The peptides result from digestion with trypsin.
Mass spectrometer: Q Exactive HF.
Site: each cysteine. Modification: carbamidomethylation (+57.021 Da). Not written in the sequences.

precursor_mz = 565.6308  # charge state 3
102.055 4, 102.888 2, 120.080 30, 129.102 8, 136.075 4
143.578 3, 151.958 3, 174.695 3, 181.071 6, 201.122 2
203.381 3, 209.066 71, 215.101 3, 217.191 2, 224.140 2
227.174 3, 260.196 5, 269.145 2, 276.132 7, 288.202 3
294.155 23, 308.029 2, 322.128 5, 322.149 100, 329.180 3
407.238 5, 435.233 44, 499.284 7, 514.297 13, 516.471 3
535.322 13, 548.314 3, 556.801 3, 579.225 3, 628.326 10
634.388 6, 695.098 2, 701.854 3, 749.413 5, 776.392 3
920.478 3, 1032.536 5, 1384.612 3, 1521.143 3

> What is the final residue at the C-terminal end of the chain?
Residue: lysine (K).

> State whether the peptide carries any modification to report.
No.

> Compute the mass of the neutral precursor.
First m/z − 1.00728, then × 3: 1693.871 Da.

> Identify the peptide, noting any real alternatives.
KAEGLEFGNDVFQIK 0.99

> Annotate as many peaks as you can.
y2 +IK: 260.20
y4 +FQ: 535.32
y5 +V: 634.39
y6 +D: 749.41
y8 +GN: 920.48
b3 +KAE: 329.18
b5 +GL: 499.28
b6 +E: 628.33
y1-18: 129.10
immonium E: 102.06
immonium F: 120.08

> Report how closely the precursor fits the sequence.
A theoretical m/z of 565.6298 puts the error at +1.8 ppm.

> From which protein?
mRNA (guanine-N(7))-methyltransferase (LOC116289651, A0A6P8HIP5, Actinia tenebrosa), residues 263 to 277.

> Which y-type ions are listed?
y2, y4, y5, y6 and y8.